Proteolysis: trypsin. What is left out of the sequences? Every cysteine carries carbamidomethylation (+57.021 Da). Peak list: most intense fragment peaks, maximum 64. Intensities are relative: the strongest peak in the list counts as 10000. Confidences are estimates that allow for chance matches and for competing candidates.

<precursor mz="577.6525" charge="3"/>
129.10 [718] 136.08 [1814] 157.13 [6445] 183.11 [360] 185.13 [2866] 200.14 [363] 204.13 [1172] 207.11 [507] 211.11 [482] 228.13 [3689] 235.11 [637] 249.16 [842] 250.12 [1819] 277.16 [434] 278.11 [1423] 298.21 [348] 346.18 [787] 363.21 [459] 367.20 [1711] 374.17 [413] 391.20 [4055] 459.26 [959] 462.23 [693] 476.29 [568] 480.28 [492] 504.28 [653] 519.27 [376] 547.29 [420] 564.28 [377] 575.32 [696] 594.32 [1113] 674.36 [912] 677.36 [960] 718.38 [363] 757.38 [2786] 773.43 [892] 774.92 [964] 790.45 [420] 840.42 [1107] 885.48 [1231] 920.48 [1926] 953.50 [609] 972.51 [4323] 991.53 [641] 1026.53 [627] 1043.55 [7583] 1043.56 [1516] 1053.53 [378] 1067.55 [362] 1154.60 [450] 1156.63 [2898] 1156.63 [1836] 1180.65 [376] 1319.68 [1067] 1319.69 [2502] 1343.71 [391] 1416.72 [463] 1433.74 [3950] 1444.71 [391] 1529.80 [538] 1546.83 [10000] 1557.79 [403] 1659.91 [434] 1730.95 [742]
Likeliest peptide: AILNYIASKYNLYGK (confident)
Modified residues: none; Intensity explained: 76%; Stretches of unproven order: G14-K15
Ions assigned:
129.10 [718][y1-18] 136.08 [1814][imm. Y] 157.13 [6445][a2] 183.11 [360][unknown] 185.13 [2866][b2] 200.14 [363][internal-LN-28] 204.13 [1172][y2] 207.11 [507][unknown] 211.11 [482][unknown] 228.13 [3689][internal-LN] 235.11 [637][unknown] 249.16 [842][internal-YI-28] 250.12 [1819][internal-NY-28] 277.16 [434][internal-YI] 278.11 [1423][internal-NY] 298.21 [348][b3] 346.18 [787][unknown] 363.21 [459][unknown] 367.20 [1711][y3] 374.17 [413][unknown] 391.20 [4055][internal-LNY] 459.26 [959][unknown] 462.23 [693][internal-NYIA] 476.29 [568][unknown] 480.28 [492][y4] 504.28 [653][internal-ILNY] 519.27 [376][unknown] 547.29 [420][unknown] 564.28 [377][unknown] 575.32 [696][b5] 594.32 [1113][y5] 674.36 [912][b12-17^2] 677.36 [960][unknown] 718.38 [363][unknown] 757.38 [2786][y6] 773.43 [892][unknown] 774.92 [964][unknown] 790.45 [420][unknown] 840.42 [1107][unknown] 885.48 [1231][y7] 920.48 [1926][unknown] 953.50 [609][unknown] 972.51 [4323][y8] 991.53 [641][unknown] 1026.53 [627][y9-17] 1043.55 [7583][y9] 1043.56 [1516][unknown] 1053.53 [378][unknown] 1067.55 [362][unknown] 1154.60 [450][unknown] 1156.63 [2898][unknown] 1156.63 [1836][y10] 1180.65 [376][unknown] 1319.68 [1067][unknown] 1319.69 [2502][y11] 1343.71 [391][unknown] 1416.72 [463][y12-17] 1433.74 [3950][y12] 1444.71 [391][unknown] 1529.80 [538][y13-17] 1546.83 [10000][y13] 1557.79 [403][unknown] 1659.91 [434][y14] 1730.95 [742][p]